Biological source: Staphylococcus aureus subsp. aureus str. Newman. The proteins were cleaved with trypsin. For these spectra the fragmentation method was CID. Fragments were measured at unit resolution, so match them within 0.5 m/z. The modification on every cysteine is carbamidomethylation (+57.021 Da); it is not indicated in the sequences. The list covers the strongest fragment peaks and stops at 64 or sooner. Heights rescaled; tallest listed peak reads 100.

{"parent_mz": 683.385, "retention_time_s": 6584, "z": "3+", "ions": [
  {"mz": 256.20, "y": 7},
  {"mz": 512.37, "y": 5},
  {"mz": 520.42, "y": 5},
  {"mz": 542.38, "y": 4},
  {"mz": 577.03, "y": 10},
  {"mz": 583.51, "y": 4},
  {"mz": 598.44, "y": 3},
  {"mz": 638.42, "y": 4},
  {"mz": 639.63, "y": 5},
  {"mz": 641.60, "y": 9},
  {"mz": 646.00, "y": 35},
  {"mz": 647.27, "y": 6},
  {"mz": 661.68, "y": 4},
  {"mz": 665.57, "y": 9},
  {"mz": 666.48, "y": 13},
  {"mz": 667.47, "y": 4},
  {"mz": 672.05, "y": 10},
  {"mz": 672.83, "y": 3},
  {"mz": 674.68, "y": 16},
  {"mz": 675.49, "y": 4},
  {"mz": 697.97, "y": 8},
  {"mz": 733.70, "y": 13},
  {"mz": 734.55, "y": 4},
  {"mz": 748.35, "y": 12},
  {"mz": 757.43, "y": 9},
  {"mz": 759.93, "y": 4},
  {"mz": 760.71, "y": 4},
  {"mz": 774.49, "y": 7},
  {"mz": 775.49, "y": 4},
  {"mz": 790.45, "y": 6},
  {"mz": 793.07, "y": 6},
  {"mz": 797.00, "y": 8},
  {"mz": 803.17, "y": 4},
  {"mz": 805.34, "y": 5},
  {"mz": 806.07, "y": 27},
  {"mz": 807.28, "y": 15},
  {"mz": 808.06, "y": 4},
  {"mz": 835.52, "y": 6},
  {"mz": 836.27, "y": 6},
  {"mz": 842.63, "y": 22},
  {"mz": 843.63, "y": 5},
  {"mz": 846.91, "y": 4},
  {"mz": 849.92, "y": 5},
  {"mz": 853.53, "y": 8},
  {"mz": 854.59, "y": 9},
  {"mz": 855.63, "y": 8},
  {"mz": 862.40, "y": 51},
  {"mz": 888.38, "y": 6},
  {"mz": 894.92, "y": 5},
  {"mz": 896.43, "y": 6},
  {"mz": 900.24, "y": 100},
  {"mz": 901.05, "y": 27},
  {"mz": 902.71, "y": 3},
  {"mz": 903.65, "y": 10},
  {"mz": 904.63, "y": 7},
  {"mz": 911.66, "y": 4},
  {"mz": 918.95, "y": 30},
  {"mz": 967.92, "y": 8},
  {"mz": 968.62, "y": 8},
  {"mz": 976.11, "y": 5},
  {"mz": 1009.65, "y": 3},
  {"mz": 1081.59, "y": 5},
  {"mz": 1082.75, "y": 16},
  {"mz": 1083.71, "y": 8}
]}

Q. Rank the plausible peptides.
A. IK[+8.0142]DAFLAELK[+8.0142]EQFSQVR[+10.0083] (very high, 99%)

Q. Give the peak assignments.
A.
520.42: y8^2
577.03: y9^2
641.60: y10^2
646.00: y16^3
733.70: y12^2
757.43: y6-NH3
774.49: y6
842.63: y14^2
896.43: b8
900.24: y15^2
903.65: y7
904.63: y7 M+1
967.92: y16^2
1009.65: b9